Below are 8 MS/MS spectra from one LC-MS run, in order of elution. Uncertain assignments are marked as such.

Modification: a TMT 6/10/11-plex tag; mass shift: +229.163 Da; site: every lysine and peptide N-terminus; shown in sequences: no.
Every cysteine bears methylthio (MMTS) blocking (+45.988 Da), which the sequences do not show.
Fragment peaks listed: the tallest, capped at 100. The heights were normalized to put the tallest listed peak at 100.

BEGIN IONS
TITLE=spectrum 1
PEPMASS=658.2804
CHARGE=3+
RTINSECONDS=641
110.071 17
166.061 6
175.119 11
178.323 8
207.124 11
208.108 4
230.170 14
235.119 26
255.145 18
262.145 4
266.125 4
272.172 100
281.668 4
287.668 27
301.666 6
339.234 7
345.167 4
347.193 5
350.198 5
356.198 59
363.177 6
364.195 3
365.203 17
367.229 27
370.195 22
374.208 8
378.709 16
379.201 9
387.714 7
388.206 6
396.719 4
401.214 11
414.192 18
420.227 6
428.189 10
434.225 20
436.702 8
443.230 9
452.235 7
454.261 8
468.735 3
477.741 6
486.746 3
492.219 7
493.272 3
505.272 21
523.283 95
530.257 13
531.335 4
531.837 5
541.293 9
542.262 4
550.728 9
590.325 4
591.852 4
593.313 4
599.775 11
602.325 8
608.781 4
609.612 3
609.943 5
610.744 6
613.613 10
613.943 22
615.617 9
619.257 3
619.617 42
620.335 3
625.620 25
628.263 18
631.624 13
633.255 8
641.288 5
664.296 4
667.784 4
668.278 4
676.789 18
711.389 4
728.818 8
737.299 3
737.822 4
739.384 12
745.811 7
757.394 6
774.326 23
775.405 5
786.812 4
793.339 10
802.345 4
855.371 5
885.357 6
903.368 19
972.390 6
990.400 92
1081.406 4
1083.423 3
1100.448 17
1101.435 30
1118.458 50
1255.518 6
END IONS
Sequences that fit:
* HSS[+79.9663]PHQSEDEEEPR: 0.98
Theoretical neutral mass: 1971.8163 Da | Backbone bonds with an ion: 12 of 13 | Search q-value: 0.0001 | Order not fixed by the main ion series: D9-E10
Interpreted peaks:
175.119,y1
272.172,y2
401.214,y3
530.257,y4
774.326,y6
903.368,y7
990.400,y8
1118.458,y9
1255.518,y10
628.263,y10++
676.789,y11++
367.229,b1
454.261,b2
855.371,b5
428.189,b5++
492.219,b6++
786.812,b11++
255.145,y2-NH3
641.288,y5-H2O
885.357,y7-H2O
972.390,y8-H2O
1100.448,y9-H2O
1101.435,y9-NH3
550.728,y9-H2O++
619.257,y10-H2O++
667.784,y11-H2O++
668.278,y11-NH3++
523.283,b3-H3PO4
262.145,b3-H3PO4++
620.335,b4-H3PO4
757.394,b5-H3PO4
379.201,b5-H3PO4++
443.230,b6-H3PO4++
486.746,b7-H3PO4++
608.781,b9-H3PO4++
737.822,b11-H3PO4++
802.345,b12-H3PO4++
339.234,a1
625.620,prec-H3PO4+++
207.124,internal PH-CO
235.119,internal PH
266.125,internal HQ
363.177,internal PHQ
110.071,imm H
230.170,intact tag

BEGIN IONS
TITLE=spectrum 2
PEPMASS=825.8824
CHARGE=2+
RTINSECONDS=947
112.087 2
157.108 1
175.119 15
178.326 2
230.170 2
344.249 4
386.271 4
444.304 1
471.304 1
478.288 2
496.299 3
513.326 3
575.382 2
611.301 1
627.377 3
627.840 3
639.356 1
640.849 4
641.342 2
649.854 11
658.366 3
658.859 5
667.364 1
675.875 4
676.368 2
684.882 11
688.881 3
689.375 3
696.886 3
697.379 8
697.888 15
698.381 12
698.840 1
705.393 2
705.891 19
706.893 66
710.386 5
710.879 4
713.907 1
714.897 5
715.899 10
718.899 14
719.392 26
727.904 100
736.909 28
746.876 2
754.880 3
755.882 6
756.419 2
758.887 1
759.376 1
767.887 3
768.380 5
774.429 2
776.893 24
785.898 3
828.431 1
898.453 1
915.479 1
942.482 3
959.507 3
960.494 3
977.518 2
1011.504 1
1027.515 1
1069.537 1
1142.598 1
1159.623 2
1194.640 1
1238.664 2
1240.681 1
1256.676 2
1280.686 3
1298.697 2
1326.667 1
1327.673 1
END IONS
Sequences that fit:
* RAT[+79.9663]SEGES[+79.9663]LRR: 0.50
* RATS[+79.9663]EGES[+79.9663]LRR: 0.40
Interpreted peaks, assuming the first:
175.119,y1
444.304,y3
611.301,y4
386.271,b1
157.108,y1-H2O
513.326,y4-H3PO4
828.431,y7-H3PO4
915.479,y8-H3PO4
627.377,b4-H3PO4
756.419,b5-H3PO4
942.482,b7-H3PO4
776.893,prec-H3PO4++
112.087,imm R-NH3
230.170,intact tag

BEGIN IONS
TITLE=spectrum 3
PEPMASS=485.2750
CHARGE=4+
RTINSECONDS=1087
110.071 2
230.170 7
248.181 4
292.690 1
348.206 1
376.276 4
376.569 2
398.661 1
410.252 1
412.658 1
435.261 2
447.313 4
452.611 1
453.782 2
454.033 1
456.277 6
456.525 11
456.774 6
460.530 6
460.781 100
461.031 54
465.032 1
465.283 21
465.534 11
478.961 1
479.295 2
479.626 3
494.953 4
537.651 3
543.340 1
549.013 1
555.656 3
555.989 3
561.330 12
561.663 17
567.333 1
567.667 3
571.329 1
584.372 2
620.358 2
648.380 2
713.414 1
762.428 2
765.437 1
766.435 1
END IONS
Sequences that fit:
* S[+79.9663]VSKEREHAK: 0.65
* SVS[+79.9663]KEREHAK: 0.30
Interpreted peaks, assuming the first:
376.276,y1
447.313,y2
584.372,y3
292.690,y3++
713.414,y4
435.261,y5++
452.611,y7+++
348.206,y4-H2O++
460.781,prec-H3PO4++++
110.071,imm H
230.170,intact tag
461.031,prec-H3PO4++++ M+1

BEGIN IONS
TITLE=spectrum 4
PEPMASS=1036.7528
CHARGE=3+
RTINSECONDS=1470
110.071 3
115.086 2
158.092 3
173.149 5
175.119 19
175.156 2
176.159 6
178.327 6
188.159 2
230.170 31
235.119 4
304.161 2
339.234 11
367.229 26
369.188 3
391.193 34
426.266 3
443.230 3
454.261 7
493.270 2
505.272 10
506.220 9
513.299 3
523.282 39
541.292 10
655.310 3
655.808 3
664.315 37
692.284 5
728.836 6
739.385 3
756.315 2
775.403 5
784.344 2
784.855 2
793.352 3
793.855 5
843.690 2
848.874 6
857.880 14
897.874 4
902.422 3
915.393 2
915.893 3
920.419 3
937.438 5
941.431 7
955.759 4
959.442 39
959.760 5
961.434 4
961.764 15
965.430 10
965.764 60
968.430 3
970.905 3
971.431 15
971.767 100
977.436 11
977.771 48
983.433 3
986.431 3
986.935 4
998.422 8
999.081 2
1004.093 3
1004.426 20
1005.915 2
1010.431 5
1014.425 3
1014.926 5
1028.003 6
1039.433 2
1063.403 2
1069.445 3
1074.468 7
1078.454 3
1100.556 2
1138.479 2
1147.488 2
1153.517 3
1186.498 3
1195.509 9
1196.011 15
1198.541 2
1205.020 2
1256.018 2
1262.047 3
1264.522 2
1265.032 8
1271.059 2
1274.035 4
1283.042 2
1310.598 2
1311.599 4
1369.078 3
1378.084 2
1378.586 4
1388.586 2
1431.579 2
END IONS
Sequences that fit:
* HSS[+79.9663]PHQS[+79.9663]EDEEEPRDGPLGEDSER: 0.99
Theoretical neutral mass: 3107.2346 Da | Backbone bonds with an ion: 16 of 23 | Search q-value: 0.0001 | Order not fixed by the main ion series: S3-Q6, S7-E8, P13-R14, P17-L18, G19-E20
Interpreted peaks:
175.119,y1
304.161,y2
391.193,y3
506.220,y4
692.284,y6
902.422,y8
959.442,y9
1074.468,y10
664.315,y12++
728.836,y13++
793.352,y14++
857.880,y15++
915.393,y16++
1063.403,y18++
367.229,b1
454.261,b2
983.433,b6
158.092,y1-NH3
941.431,y9-H2O
1310.598,y12-NH3
655.310,y12-H2O++
655.808,y12-NH3++
848.874,y15-H2O++
970.905,y17-H2O++
1014.425,y18-H3PO4++
1078.454,y19-H3PO4++
1195.509,y21-H3PO4++
523.282,b3-H3PO4
443.230,b6-H3PO4++
339.234,a1
426.266,a2
1004.093,prec-H3PO4+++
369.188,internal PRD
110.071,imm H
230.170,intact tag
793.855,y14++ M+1
915.893,y16++ M+1
1014.926,y18-H3PO4++ M+1
1196.011,y21-H3PO4++ M+1

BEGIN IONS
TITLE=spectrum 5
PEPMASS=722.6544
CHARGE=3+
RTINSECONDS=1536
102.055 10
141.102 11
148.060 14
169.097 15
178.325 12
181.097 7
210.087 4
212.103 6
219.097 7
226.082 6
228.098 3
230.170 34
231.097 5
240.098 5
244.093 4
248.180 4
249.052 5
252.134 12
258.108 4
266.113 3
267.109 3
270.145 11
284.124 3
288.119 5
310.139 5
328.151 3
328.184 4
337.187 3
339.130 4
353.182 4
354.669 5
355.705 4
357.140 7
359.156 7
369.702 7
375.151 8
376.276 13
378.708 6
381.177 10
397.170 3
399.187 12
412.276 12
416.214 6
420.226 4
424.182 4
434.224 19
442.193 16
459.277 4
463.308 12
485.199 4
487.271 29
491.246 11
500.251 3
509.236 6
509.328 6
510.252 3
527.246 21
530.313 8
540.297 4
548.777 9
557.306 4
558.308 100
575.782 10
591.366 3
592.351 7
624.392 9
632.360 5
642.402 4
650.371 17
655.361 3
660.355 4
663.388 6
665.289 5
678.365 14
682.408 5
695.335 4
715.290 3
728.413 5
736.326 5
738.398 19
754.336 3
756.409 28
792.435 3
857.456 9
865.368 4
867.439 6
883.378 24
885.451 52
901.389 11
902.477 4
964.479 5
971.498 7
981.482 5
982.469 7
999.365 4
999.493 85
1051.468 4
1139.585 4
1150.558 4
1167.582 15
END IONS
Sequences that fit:
* AGEAPTENPAPATEQSS[+79.9663]AE: 0.60
* AGEAPTENPAPATEQS[+79.9663]SAE: 0.30
* AGEAPTENPAPAT[+79.9663]EQSSAE: 0.10
Interpreted peaks, assuming the first:
148.060,y1
219.097,y2
999.365,y9
487.271,b3
558.308,b4
655.361,b5
756.409,b6
885.451,b7
999.493,b8
1167.582,b10
288.119,y3-H3PO4
375.151,y4-H3PO4
901.389,y9-H3PO4
540.297,b4-H2O
738.398,b6-H2O
867.439,b7-H2O
981.482,b8-H2O
982.469,b8-NH3
1150.558,b10-NH3
459.277,a3
530.313,a4
728.413,a6
857.456,a7
971.498,a8
1139.585,a10
141.102,internal AP-CO
169.097,internal AP
212.103,internal NP
226.082,internal EN-H2O
231.097,internal TE
240.098,internal EQ-H2O
244.093,internal EN
252.134,internal APT-H2O
258.108,internal EQ
270.145,internal APT
310.139,internal PTE-H2O
328.151,internal PTE
337.187,internal PAPA
359.156,internal TEQ
399.187,internal EAPT
442.193,internal PTEN
527.246,internal PATEQ
102.055,imm E
230.170,intact tag

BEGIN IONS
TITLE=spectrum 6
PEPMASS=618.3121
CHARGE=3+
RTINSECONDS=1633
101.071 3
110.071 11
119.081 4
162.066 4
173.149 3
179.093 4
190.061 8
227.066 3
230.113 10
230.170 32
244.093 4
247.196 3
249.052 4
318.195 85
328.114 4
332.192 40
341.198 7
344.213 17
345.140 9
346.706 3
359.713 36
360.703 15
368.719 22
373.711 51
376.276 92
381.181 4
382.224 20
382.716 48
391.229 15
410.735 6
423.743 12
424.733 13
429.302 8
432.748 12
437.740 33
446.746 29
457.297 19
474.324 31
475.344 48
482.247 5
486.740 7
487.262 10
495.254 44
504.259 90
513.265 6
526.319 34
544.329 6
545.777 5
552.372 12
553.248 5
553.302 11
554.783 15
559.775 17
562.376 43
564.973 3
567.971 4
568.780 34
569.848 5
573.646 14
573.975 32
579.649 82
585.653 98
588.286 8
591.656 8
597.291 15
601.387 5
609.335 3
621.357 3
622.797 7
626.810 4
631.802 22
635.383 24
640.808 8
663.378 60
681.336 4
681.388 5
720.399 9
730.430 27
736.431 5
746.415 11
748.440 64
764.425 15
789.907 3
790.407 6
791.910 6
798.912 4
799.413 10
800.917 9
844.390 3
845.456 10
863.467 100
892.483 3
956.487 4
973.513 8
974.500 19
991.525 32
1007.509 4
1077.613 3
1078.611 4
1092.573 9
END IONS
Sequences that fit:
* NLS[+79.9663]HTQDEGSVK: 0.98
Theoretical neutral mass: 1851.9134 Da | Backbone bonds with an ion: 9 of 11 | Order not fixed by the main ion series: S3-H4, E8-G9
Interpreted peaks:
376.276,y1
475.344,y2
562.376,y3
748.440,y5
863.467,y6
991.525,y7
1092.573,y8
344.213,b1
457.297,b2
381.181,b4++
553.248,b7++
601.387,y4-H2O
730.430,y5-H2O
845.456,y6-H2O
973.513,y7-H2O
974.500,y7-NH3
487.262,y7-H2O++
526.319,b3-H3PO4
663.378,b4-H3PO4
332.192,b4-H3PO4++
764.425,b5-H3PO4
844.390,b5-H2O
382.716,b5-H3PO4++
892.483,b6-H3PO4
446.746,b6-H3PO4++
1007.509,b7-H3PO4
504.259,b7-H3PO4++
568.780,b8-H3PO4++
597.291,b9-H3PO4++
640.808,b10-H3PO4++
429.302,a2
585.653,prec-H3PO4+++
230.113,internal TQ
244.093,internal QD
345.140,internal TQD
101.071,imm Q
110.071,imm H
230.170,intact tag

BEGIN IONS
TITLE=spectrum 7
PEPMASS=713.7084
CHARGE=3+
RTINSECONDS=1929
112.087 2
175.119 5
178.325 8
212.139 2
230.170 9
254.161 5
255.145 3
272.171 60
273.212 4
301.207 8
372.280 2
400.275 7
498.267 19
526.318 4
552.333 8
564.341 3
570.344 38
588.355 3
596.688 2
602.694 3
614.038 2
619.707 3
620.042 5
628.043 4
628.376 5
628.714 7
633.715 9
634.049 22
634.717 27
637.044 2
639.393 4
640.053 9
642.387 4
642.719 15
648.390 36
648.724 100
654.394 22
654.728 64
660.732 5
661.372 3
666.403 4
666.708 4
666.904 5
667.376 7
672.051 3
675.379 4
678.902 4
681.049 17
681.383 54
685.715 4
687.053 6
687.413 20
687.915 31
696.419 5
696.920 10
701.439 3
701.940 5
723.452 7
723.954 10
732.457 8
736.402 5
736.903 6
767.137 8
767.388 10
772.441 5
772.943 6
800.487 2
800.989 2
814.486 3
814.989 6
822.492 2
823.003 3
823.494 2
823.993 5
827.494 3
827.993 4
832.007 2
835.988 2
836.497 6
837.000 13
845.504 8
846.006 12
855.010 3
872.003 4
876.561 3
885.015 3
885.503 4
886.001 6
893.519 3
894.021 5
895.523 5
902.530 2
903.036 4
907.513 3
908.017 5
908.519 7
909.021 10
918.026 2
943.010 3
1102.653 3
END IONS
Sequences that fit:
* AVTS[+79.9663]PPRVKS[+79.9663]PEPR: 0.85
Theoretical neutral mass: 2138.1056 Da | Backbone bonds with an ion: 6 of 13 | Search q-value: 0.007 | Order not fixed by the main ion series: T3-S4, P5-S10, P11-E12
Interpreted peaks:
175.119,y1
272.171,y2
498.267,y4
736.402,y10++
301.207,b1
400.275,b2
254.161,y2-H2O
255.145,y2-NH3
687.413,y10-H3PO4++
570.344,b4-H3PO4
772.441,b10-H3PO4++
273.212,a1
372.280,a2
681.049,prec-H3PO4+++
112.087,imm R-NH3
230.170,intact tag
687.915,y10-H3PO4++ M+1
736.903,y10++ M+1
772.943,b10-H3PO4++ M+1

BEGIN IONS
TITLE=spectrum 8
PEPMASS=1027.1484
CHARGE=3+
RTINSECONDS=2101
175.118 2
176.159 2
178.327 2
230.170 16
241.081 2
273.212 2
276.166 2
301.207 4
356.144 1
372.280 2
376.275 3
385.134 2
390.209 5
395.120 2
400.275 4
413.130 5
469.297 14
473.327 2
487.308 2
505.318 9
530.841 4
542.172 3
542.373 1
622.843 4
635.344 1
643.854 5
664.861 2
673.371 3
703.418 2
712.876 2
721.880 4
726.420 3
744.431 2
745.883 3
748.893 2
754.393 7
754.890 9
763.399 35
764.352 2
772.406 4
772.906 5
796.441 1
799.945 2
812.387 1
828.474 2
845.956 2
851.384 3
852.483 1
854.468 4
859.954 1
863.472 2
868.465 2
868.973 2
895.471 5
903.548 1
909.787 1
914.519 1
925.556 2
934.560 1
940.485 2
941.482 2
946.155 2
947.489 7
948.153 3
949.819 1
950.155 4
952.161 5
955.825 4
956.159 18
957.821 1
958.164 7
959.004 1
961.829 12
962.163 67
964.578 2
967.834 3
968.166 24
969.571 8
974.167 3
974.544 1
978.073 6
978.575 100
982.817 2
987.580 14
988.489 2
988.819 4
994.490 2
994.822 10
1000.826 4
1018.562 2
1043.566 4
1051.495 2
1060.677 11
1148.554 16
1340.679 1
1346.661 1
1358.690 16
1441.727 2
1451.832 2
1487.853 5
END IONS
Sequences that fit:
* LREQGTESRSS[+79.9663]T[+79.9663]PLPTVSSSAENTR: 0.55
* LREQGTESRS[+79.9663]ST[+79.9663]PLPTVSSSAENTR: 0.30
Interpreted peaks, assuming the first:
175.118,y1
276.166,y2
390.209,y3
764.352,y7
851.384,y8
1051.495,y10
1148.554,y11
1358.690,y13
914.519,b6
1043.566,b7
643.854,b9++
1340.679,y13-H2O
1441.727,y14-H3PO4
635.344,b9-NH3++
721.880,b11-H3PO4++
812.387,b12-H3PO4++
994.490,prec-H3PO4+++
230.170,intact tag

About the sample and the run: The sample comes from Mus musculus. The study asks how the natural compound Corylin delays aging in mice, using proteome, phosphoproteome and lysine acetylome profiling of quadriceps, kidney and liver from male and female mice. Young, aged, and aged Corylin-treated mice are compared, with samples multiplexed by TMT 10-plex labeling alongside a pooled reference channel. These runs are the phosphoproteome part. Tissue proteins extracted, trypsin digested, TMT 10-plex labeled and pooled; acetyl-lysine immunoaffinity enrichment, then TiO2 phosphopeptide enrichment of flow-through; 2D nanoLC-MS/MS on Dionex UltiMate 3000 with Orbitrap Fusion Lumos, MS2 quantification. Conditions of this sample: strain: C57BL/6J; material: quadriceps muscle; extract: TiO2 phosphopeptide enrichment (acetyl-lysine flow-through); sex: male; mixed groups: young, aged, aged + Corylin, pooled reference. Protease for the digest: trypsin. MS instrument: Orbitrap Fusion Lumos.